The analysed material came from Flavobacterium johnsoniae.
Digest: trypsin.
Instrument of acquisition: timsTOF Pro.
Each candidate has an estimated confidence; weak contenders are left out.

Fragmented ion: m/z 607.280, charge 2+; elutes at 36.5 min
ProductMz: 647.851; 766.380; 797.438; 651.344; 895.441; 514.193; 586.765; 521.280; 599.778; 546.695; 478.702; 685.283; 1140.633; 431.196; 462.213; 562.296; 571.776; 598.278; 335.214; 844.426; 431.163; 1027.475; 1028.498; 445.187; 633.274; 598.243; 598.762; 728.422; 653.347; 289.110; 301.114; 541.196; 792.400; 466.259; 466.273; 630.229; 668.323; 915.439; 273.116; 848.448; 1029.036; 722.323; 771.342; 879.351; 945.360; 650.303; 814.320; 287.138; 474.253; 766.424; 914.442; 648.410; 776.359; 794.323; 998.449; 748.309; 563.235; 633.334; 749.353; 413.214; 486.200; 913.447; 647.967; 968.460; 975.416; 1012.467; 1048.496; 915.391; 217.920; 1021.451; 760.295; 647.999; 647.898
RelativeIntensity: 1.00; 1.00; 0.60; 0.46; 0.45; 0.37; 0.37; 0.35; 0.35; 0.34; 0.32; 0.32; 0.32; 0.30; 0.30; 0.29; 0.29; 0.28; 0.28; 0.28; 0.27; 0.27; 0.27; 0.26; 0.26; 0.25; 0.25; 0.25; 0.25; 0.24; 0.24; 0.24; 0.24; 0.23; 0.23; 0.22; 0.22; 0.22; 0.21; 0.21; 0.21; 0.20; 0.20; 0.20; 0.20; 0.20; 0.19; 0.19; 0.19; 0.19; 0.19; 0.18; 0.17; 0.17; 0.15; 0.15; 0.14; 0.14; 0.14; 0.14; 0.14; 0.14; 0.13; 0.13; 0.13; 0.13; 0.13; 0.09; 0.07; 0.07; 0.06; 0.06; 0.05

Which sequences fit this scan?
GENFDANTFAK [99%]

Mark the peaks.
mz,ion
466.27,y4
651.34,y6
766.38,y7
913.45,y8
1027.48,y9
301.11,b3
562.30,y5-H2O
633.33,y6-H2O
749.35,y7-NH3
895.44,y8-H2O
431.16,b4-NH3
273.12,a3
598.28,p-H2O^2
598.76,p-NH3^2
287.14,internal-ANT